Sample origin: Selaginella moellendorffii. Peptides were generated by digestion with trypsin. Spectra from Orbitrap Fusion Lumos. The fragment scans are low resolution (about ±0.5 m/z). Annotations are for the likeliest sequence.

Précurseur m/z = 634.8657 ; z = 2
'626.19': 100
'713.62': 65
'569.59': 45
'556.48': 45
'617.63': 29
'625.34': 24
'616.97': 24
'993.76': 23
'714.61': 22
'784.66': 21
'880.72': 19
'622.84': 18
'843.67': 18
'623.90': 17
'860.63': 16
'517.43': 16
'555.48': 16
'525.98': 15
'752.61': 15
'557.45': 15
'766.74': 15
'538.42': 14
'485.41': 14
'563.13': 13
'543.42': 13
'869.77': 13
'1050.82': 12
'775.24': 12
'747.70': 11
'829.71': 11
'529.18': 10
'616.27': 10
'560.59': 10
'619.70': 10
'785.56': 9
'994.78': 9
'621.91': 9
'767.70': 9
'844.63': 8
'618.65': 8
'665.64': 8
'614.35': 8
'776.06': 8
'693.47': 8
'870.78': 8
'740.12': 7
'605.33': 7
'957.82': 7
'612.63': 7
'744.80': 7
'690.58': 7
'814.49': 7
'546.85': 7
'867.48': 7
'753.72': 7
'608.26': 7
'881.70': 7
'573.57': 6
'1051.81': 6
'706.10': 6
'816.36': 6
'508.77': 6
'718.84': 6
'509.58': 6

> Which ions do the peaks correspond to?
517.43: y5+ | 713.62: y7+ +PV | 784.66: y8+ +A | 485.41: b5+ | 556.48: b6+ +A | 752.61: b8+ +PV | 880.72: b9+ +Q | 993.76: b10+ +L | 1050.82: b11+ +G | 538.42: b6-H2O+ | 626.19: precursor-H2O++ | 557.45: b6+ isotope | 714.61: y7+ isotope | 753.72: b8+ isotope | 785.56: y8+ isotope | 881.70: b9+ isotope | 994.78: b10+ isotope | 1051.81: b11+ isotope

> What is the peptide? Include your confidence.
VVGTQAPVQLGSL
Chance of being right: 99%

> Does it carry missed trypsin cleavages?
Count: 0.

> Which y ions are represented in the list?
y5, y7 and y8.